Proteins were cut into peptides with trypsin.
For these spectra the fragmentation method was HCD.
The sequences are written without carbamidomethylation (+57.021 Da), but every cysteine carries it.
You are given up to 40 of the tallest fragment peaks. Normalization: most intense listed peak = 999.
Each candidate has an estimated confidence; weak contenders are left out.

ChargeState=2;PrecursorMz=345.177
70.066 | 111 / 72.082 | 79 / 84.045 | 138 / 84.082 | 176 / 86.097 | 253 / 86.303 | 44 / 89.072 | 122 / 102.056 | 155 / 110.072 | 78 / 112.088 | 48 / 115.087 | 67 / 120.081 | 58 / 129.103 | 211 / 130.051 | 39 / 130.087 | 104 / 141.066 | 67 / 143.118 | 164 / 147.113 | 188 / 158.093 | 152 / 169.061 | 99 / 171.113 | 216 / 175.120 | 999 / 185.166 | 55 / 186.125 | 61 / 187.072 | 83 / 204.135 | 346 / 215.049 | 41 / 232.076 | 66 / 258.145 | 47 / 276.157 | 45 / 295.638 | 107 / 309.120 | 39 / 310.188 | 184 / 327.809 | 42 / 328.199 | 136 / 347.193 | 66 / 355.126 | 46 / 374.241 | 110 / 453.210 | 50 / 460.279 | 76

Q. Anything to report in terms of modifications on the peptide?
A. The answer is no.

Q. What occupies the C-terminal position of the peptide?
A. Lysine (K)

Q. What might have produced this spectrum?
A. EGEGLGK
How sure: 95%
Other candidates: none

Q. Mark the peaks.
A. 204.135 (y(2)) | 86.097 (Imm-L/I) | 129.103 (y(1)-H2O) | 147.113 (y(1)) | 84.082 (Imm-K-NH3) | 102.056 (a(1)) | 84.045 (Imm-E-H2O) | 374.241 (y(4)) | 130.087 (y(1)-NH3) | 169.061 (b(2)-H2O) | 187.072 (b(2)) | 186.125 (y(2)-H2O) | 355.126 (b(4)-H2O)